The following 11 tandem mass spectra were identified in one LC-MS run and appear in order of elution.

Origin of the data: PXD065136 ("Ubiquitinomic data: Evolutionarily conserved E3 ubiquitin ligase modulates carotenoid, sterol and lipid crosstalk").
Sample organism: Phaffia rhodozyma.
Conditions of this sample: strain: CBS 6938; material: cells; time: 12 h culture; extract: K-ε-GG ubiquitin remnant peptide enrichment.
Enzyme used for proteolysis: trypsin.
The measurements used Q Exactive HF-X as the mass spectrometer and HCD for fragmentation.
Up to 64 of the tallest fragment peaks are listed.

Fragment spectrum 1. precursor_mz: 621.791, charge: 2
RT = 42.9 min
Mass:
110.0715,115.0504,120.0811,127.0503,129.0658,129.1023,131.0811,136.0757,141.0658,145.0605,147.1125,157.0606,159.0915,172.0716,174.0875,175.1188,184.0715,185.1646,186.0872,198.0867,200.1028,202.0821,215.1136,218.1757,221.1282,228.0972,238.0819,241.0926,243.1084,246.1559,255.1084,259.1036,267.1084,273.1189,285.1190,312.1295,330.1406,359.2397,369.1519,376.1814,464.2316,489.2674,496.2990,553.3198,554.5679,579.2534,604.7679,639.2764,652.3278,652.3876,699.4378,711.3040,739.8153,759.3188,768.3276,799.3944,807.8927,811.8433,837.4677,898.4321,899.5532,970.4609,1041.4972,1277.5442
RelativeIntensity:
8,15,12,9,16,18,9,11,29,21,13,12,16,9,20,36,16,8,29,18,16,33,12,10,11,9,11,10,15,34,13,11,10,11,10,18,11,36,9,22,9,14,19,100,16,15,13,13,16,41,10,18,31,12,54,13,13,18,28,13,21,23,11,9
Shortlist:
1. NSAGNFYINDK - confident, 99%
Modified residues: none; Chemical formula: C54H79N15O19; Theoretical neutral mass: 1241.5677 Da; Share of listed intensity explained: 25%; From protein: Multifunctional fusion protein (A0A0F7STK2); Neutral mass: 1241.567 Da
Identified fragments:
120.0811  imm F
129.1023  y1-H2O
136.0757  imm Y
147.1125  y1
174.0875  a2
184.0715  b2-H2O
202.0821  b2
243.1084  int(AGN)
255.1084  b3-H2O
273.1189  b3
312.1295  b4-H2O
330.1406  b4
376.1814  y3
489.2674  y4
652.3278  y5
799.3944  y6
970.4609  y8
1041.4972  y9

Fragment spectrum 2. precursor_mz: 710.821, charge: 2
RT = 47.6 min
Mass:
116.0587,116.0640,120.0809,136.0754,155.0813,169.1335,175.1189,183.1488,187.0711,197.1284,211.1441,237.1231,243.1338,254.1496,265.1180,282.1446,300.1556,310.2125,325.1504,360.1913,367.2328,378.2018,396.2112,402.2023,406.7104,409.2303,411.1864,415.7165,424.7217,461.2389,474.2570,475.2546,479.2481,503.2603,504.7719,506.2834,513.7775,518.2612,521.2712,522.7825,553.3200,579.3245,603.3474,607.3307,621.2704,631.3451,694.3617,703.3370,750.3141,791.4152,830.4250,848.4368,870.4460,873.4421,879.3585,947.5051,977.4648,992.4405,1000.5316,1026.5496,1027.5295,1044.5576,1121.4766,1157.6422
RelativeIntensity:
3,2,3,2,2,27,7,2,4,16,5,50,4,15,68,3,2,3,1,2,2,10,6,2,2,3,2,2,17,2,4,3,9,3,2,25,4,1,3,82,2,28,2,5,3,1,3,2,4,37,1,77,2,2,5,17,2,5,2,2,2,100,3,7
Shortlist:
1. EGLELEETDEEK - fairly confident, 90%
Modified residues: none; Chemical formula: C58H93N13O28; Theoretical neutral mass: 1419.6253 Da; Share of listed intensity explained: 4%; From protein: Heat shock protein 90 (A0A0F7SUB3); Neutral mass: 1419.627 Da
Identified fragments:
187.0711  b2
282.1446  b3-H2O
300.1556  b3
411.1864  b4-H2O
621.2704  y5
750.3141  y6
879.3585  y7
992.4405  y8
1121.4766  y9

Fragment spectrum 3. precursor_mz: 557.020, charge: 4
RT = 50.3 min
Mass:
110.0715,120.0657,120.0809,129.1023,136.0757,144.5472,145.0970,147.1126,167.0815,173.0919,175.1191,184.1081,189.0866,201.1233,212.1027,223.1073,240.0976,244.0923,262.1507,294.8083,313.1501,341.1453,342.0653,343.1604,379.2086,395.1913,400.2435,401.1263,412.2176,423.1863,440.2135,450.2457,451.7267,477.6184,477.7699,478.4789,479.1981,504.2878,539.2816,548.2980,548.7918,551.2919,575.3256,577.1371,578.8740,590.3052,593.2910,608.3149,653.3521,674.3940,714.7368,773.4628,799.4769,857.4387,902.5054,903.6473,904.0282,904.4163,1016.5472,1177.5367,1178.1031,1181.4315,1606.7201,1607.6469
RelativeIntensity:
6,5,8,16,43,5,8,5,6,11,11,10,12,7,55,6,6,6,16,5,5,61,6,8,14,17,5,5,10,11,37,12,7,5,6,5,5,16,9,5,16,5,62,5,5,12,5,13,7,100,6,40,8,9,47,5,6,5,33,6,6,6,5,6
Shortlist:
1. TAEKYPKPSSDYSYGTAGFR - fairly confident, 90%
Modified residues: none; Chemical formula: C100H145N25O33; Theoretical neutral mass: 2224.0437 Da; Share of listed intensity explained: 17%; From protein: Phosphoacetylglucosamine mutase (A0A0F7SHR8); Neutral mass: 2224.051 Da
Identified fragments:
120.0809  imm F
136.0757  imm Y
145.0970  a2
173.0919  b2
175.1191  y1
379.2086  y3
412.2176  b4-H2O
450.2457  y4
551.2919  y5
590.3052  y6-H2O
593.2910  b5
608.3149  y6

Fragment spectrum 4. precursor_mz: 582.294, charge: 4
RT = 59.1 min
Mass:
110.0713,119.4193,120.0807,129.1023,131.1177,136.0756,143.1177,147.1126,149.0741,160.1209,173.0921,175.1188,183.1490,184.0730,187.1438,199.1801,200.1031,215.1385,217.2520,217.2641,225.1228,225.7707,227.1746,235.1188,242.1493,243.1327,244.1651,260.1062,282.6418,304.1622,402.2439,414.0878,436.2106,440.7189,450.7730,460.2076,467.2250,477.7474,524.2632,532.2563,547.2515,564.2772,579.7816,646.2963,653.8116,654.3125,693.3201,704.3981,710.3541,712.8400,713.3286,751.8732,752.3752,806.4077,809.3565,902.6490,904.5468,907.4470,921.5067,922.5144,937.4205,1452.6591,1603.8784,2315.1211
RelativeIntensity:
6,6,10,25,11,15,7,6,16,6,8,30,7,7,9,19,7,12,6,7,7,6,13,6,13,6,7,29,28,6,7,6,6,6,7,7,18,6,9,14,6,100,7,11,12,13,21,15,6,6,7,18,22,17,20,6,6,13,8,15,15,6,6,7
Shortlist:
1. MQAENIKPHEQLTLEPYER - confident, 99%
Modified residues: none; Chemical formula: C101H160N28O33S; Theoretical neutral mass: 2325.1423 Da; Share of listed intensity explained: 54%; From protein: rRNA 2'-O-methyltransferase fibrillarin (A0A0F7SJM5); Neutral mass: 2325.147 Da
Identified fragments:
110.0713  imm H
136.0756  imm Y
175.1188  y1
187.1438  int(LT-CO)
200.1031  int(QA)
215.1385  int(LT)
225.1228  int(LE-H2O)
235.1188  int(PH)
242.1493  int(QL)
243.1327  int(LE)
260.1062  b2
282.6418  y4++
304.1622  y2
436.2106  b11+++
467.2250  y3
547.2515  y4-NH3
564.2772  y4
653.8116  b11++
654.3125  b11++ M+1
693.3201  y5
710.3541  b12++
751.8732  b13-H2O++
752.3752  b13-NH3++
806.4077  y6
907.4470  y7
Further peaks fit a co-eluting peptide: LLQYNPMER (2+), giving b2 227.1746, y4 532.2563, y5 646.2963, y6 809.3565, y7 937.4205

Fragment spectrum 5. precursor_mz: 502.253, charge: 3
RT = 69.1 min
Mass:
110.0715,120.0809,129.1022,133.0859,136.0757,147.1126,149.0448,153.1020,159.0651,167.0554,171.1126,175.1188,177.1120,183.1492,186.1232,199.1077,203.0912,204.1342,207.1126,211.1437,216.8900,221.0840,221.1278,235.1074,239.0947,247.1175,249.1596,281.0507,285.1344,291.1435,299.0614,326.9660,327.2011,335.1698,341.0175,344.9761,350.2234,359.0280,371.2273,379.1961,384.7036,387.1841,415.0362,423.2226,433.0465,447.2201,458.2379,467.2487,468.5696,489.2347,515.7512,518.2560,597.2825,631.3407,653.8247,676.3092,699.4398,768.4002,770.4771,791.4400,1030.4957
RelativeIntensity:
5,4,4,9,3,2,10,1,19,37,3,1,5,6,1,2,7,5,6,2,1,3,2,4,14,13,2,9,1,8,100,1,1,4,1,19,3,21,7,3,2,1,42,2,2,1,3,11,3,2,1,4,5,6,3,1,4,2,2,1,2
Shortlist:
1. TPLYDFHLANEGK - fairly confident, 90%
Modified residues: none; Chemical formula: C69H101N17O21; Theoretical neutral mass: 1503.7358 Da; Share of listed intensity explained: 14%; From protein: Aminomethyltransferase (A0A0F7SR62); Neutral mass: 1503.737 Da
Identified fragments:
110.0715  imm H
120.0809  imm F
129.1022  y1-H2O
136.0757  imm Y
147.1126  y1
171.1126  a2
186.1232  y2-H2O
199.1077  b2
204.1342  y2
384.7036  y7++
447.2201  y4
458.2379  y8++
468.5696  y12+++
515.7512  y9++
518.2560  y5
597.2825  y10++
631.3407  y6
653.8247  y11++
768.4002  y7
1030.4957  y9

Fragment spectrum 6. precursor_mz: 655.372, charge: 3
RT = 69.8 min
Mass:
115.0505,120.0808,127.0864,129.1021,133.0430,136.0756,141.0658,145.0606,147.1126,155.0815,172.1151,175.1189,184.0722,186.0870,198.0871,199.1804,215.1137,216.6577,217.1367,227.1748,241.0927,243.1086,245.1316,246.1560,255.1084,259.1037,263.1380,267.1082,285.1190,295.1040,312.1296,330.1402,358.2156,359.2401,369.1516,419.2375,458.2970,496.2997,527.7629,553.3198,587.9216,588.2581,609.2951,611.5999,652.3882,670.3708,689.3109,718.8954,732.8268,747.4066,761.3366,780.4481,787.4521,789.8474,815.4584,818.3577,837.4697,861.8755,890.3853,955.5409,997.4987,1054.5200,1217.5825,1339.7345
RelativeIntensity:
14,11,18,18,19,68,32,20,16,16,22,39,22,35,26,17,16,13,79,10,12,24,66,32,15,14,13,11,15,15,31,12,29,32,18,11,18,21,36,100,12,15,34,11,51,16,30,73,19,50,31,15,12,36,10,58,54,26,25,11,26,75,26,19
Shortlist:
1. MILIGPPGAGK(gg)GTQAPTIK - fairly confident, 90%
Modified residues: a diglycine remnant of ubiquitin on K11; Chemical formula: C87H150N24O25S; Theoretical neutral mass: 1963.0925 Da; Share of listed intensity explained: 22%; From protein: Adenylate kinase (ADK1, A0A0F7SFP0); Neutral mass: 1963.094 Da
Identified fragments:
129.1021  y1-H2O
147.1126  y1
217.1367  a2
245.1316  b2
358.2156  b3
458.2970  y4
670.3708  y13++
718.8954  y14++
747.4066  y15++
815.4584  y8
1339.7345  y13
Further peaks fit a co-eluting peptide: GGAGSGGGSC(cam)YGC(cam)GQVGHLAR (3+), giving b2 115.0505, y1 175.1189, b3 186.0870, b4 243.1086, y2 246.1560, b5 330.1402, y3 359.2401, y4 496.2997, y5 553.3198, y6 652.3882, y7 780.4481, y8 837.4697, y9 997.4987, y10 1054.5200, y11 1217.5825

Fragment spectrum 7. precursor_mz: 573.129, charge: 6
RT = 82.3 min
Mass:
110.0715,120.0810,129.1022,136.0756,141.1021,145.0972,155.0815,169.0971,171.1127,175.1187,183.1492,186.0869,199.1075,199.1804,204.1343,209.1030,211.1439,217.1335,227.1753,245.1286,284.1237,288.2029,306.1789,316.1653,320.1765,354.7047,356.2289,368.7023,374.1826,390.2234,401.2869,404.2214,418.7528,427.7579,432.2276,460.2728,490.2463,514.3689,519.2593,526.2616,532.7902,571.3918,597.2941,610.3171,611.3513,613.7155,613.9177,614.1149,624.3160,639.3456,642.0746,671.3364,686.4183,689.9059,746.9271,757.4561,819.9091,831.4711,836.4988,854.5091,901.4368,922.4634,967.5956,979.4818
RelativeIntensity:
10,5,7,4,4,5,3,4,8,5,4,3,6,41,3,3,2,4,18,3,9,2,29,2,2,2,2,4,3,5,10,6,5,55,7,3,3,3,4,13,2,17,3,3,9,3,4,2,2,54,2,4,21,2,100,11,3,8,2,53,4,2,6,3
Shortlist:
1. TPTAPFAAIAHESKPIYGIQFHAEVTHSPMGK - fairly confident, 90%
Modified residues: none; Chemical formula: C157H237N41O44S; Theoretical neutral mass: 3432.7289 Da; Share of listed intensity explained: 11%; From protein: GMP synthase [glutamine-hydrolyzing] (A0A0F7SW37); Neutral mass: 3432.730 Da
Identified fragments:
110.0715  imm H
120.0810  imm F
129.1022  y1-H2O
136.0756  imm Y
171.1127  a2
199.1075  b2
204.1343  y2
432.2276  y4
519.2593  y5
597.2941  y11++
671.3364  y18+++
819.9091  y15++
901.4368  y16++

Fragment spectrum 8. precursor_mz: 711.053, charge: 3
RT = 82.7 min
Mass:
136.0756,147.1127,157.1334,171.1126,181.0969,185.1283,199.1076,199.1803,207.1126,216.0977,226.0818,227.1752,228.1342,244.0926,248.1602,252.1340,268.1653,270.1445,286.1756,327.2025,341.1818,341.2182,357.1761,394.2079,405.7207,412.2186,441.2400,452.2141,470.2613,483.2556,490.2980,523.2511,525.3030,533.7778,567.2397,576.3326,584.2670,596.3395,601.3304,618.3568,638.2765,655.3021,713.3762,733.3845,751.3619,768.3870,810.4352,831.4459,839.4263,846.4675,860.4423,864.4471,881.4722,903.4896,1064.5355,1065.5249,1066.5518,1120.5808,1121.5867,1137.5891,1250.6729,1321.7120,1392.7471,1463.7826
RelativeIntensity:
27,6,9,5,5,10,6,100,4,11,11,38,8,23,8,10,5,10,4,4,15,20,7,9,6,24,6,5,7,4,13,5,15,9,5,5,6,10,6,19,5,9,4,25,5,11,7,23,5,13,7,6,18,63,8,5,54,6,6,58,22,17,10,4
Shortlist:
1. IINEPTAAAIAYGLDQK(gg)TK - confident, 99%
Modified residues: a diglycine remnant of ubiquitin on K17; Chemical formula: C94H155N25O31; Theoretical neutral mass: 2130.1321 Da; Share of listed intensity explained: 81%; From protein: non-chaperonin molecular chaperone ATPase (A0A0F7ST05); Neutral mass: 2130.137 Da
Identified fragments:
136.0756  imm Y
147.1127  y1
171.1126  int(GL)
181.0969  int(PT-H2O)
199.1076  int(PT)
199.1803  a2
216.0977  int(NE-CO)
226.0818  int(NE-H2O)
227.1752  b2
228.1342  int(IN)
244.0926  int(NE)
248.1602  y2
252.1340  int(PTA-H2O)
270.1445  int(PTA)
327.2025  int(AAAI)
341.1818  int(PTAA)
341.2182  b3
357.1761  int(INE)
412.2186  int(PTAAA)
470.2613  b4
490.2980  y3
525.3030  int(PTAAAI)
533.7778  y8++
601.3304  y4-NH3
618.3568  y4
733.3845  y5
810.4352  b8
831.4459  y15++
846.4675  y6
864.4471  b9-NH3
881.4722  b9
903.4896  y7
1066.5518  y8
1137.5891  y9
1250.6729  y10
1321.7120  y11
1392.7471  y12
1463.7826  y13
Further peaks fit a co-eluting peptide: ALTAGFFMQVAHK (2+), giving b2 185.1283, b3 286.1756, y6 713.3762, y7 860.4423, y9 1064.5355

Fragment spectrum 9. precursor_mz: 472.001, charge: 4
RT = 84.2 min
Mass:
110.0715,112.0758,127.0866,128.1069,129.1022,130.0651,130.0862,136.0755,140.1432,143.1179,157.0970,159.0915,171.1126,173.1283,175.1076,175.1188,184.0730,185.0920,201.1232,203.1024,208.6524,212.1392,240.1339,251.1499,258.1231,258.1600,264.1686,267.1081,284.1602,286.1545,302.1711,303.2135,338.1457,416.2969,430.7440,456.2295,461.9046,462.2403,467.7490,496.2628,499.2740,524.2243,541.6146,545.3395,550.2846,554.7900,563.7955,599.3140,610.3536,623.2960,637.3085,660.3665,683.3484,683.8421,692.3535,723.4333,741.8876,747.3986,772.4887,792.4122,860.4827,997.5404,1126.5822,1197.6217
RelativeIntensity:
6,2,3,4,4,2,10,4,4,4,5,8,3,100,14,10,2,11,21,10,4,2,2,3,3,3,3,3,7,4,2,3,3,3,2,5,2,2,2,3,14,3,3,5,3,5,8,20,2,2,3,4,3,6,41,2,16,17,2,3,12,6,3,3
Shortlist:
1. SLTTVWAEHLSDELKR - confident, 99%
Modified residues: none; Chemical formula: C83H133N23O27; Theoretical neutral mass: 1883.9741 Da; Share of listed intensity explained: 83%; From protein: 60s ribosomal protein l3 (A0A0F7SSD0); Neutral mass: 1883.975 Da
Identified fragments:
110.0715  imm H
159.0915  imm W
173.1283  a2
175.1076  int(TT-CO)
175.1188  y1
185.0920  int(TT-H2O)
201.1232  b2
203.1024  int(TT)
208.6524  y3++
251.1499  int(HL)
258.1231  int(WA)
258.1600  int(VW-CO)
264.1686  y4-H2O++
267.1081  int(EH)
284.1602  b3-H2O
286.1545  int(VW)
302.1711  b3
303.2135  y2
338.1457  int(AEH)
416.2969  y3
430.7440  y7++
461.9046  y11+++
462.2403  y11+++ M+1
499.2740  y8++
524.2243  int(WAEH)
545.3395  y4
554.7900  y9-H2O++
563.7955  y9++
599.3140  y10++
660.3665  y5
683.3484  y11-H2O++
683.8421  y11-NH3++
692.3535  y11++
741.8876  y12++
747.3986  y6
792.4122  y13++
860.4827  y7
997.5404  y8
1126.5822  y9
1197.6217  y10

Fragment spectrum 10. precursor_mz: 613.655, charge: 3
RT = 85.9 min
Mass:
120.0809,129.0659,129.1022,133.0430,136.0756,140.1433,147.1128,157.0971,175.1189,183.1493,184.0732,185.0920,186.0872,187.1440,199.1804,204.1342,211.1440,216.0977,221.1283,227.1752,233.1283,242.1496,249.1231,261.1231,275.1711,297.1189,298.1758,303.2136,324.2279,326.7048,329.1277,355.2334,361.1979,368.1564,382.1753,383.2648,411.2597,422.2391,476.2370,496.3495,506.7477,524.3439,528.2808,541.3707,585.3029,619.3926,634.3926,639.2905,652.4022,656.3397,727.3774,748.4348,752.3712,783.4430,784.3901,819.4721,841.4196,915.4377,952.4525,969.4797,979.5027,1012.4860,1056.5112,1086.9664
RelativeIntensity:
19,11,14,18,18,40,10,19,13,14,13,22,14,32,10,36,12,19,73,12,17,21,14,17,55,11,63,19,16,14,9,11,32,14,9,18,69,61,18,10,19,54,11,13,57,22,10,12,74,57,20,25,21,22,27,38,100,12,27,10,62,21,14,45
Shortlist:
1. SPIILQMSQGGAAYFAGK - confident, 99%
Modified residues: none; Chemical formula: C83H131N21O24S; Theoretical neutral mass: 1837.9397 Da; Share of listed intensity explained: 60%; Neutral mass: 1837.943 Da
Identified fragments:
120.0809  imm F
129.0659  int(GA)
129.1022  y1-H2O
136.0756  imm Y
147.1128  y1
157.0971  a2
183.1493  int(PI-CO)
185.0920  b2
186.0872  int(QG)
199.1804  int(II-CO)
204.1342  y2
211.1440  int(PI)
216.0977  int(SQ)
227.1752  int(II)
242.1496  int(LQ)
275.1711  y3
298.1758  b3
324.2279  int(PII)
355.2334  int(ILQ)
382.1753  int(AYF)
383.2648  a4
411.2597  b4
422.2391  y4
496.3495  a5
524.3439  b5
585.3029  y5
634.3926  b6-H2O
652.4022  b6
656.3397  y6
727.3774  y7
783.4430  b7
841.4196  y9
952.4525  y10-NH3
969.4797  y10
1056.5112  y11
Further peaks fit a co-eluting peptide: TFC(cam)AEFALLR (2+), giving y1 175.1189, b2 249.1231, y5 619.3926, y6 748.4348, y7 819.4721, y8 979.5027

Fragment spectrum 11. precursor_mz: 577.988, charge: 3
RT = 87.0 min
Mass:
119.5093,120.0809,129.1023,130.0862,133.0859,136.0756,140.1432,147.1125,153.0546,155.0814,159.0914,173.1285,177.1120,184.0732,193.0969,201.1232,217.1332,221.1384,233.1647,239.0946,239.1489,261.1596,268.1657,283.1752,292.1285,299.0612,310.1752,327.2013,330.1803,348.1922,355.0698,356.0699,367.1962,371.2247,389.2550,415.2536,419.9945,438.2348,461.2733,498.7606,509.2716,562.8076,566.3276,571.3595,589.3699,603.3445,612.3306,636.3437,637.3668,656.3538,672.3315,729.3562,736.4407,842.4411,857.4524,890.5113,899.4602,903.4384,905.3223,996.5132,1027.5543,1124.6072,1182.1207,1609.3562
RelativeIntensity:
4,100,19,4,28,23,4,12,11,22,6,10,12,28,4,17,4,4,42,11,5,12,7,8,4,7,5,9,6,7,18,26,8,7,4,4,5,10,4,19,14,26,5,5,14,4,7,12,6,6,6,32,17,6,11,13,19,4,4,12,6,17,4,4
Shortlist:
1. KFLSLFPGLGYAAGYK - confident, 99%
Modified residues: none; Chemical formula: C86H126N18O20; Theoretical neutral mass: 1730.9396 Da; Share of listed intensity explained: 60%; From protein: Mitochondrial carrier protein (A0A0F7SNF4); Neutral mass: 1730.942 Da
Identified fragments:
120.0809  imm F
129.1023  y1-H2O
130.0862  y1-NH3
136.0756  imm Y
147.1125  y1
155.0814  int(PG)
173.1285  int(LS-CO)
201.1232  int(LS)
233.1647  int(FL-CO)
261.1596  int(FL)
268.1657  int(PGL)
292.1285  int(GYA)
310.1752  y2
330.1803  int(FLS-H2O)
348.1922  int(FLS)
367.1962  y3
389.2550  b3
438.2348  y4
461.2733  int(FLSL)
498.7606  y10++
509.2716  y5
571.3595  b5-H2O
589.3699  b5
603.3445  b11-H2O++
672.3315  y6
729.3562  y7
736.4407  b6
842.4411  y8
890.5113  b8
899.4602  y9
996.5132  y10